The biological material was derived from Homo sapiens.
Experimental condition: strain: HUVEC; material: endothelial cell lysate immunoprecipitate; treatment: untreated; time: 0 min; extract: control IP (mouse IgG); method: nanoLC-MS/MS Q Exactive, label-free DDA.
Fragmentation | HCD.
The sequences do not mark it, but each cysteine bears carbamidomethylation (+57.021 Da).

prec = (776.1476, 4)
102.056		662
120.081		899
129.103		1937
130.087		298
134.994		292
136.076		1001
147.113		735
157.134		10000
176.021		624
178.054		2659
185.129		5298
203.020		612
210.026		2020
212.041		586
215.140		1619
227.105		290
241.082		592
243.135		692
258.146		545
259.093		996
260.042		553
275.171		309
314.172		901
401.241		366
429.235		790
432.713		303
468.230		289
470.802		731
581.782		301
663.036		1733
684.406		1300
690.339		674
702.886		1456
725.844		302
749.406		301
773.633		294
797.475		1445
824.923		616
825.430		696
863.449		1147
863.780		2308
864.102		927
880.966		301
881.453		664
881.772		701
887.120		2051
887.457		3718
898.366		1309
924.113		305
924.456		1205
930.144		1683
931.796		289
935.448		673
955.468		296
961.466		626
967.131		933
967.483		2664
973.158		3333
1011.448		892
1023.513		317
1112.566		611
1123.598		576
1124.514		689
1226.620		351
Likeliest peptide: ALEEANNDLENKIQDWYDKKGPAAIQK
Estimated confidence: 90%
Mods: none
Error: +4.8 ppm
Matched intensity: 61%
Bonds covered: 12 of 26
Protein: Keratin, type I cytoskeletal 9 (KRT9, P35527)
Order taken from the database: A1-L2, N7-K12, I13-D15, W16-D18, G21-A23, A24-I25
Identified fragments:
147.113: y1
275.171: y2
684.406: y7
470.802: y9^2
702.886: y12^2
880.966: y15^2
825.430: y21^3
863.449: y22^3
887.120: y23^3
930.144: y24^3
973.158: y25^3
185.129: b2
314.172: b3
881.772: b23^3
129.103: y1-18
130.087: y1-17
258.146: y2-17
157.134: a2
215.140: int. LE-28
241.082: int. EE-18
243.135: int. LE
259.093: int. EE
102.056: immonium E
136.076: immonium Y
863.780: y22^3 isotope
887.457: y23^3 isotope